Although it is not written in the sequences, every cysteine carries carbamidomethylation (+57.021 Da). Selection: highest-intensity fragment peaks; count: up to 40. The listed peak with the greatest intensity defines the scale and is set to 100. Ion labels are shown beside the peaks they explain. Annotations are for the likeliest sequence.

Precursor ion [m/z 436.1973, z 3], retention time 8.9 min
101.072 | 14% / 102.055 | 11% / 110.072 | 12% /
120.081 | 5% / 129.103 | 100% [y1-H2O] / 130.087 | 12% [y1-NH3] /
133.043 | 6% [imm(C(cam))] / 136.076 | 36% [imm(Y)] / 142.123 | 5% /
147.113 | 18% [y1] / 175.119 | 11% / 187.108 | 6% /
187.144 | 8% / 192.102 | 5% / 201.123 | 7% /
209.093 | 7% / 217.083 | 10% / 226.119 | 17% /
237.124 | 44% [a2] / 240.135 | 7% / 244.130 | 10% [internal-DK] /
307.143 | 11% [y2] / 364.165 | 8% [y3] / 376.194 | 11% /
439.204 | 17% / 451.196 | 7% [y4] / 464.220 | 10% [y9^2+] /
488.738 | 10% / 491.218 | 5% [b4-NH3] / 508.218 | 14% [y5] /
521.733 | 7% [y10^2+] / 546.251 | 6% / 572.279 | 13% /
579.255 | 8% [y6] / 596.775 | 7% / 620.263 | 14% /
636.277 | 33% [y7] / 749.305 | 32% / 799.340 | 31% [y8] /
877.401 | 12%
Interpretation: TYDKYGAGSGCK - very strong, 99%
Mods: only the fixed ones
Chemical formula: C55H83N15O20S
Calculated mass: 1305.5660 Da
Explained intensity: 59%
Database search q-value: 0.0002
Protein match: Uncharacterized protein LOC116302554 (LOC116302554, A0A6P8IME2)
Observed mass: 1305.570 Da

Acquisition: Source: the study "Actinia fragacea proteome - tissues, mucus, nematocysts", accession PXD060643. Sample: Actinia fragacea. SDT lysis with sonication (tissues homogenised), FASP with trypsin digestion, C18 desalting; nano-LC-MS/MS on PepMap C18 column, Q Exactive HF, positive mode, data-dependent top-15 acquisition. The sample: extract: SDT buffer protein extract, trypsin digest. Proteolysis: trypsin. For these measurements the instrument was Q Exactive HF and fragmentation was done by HCD.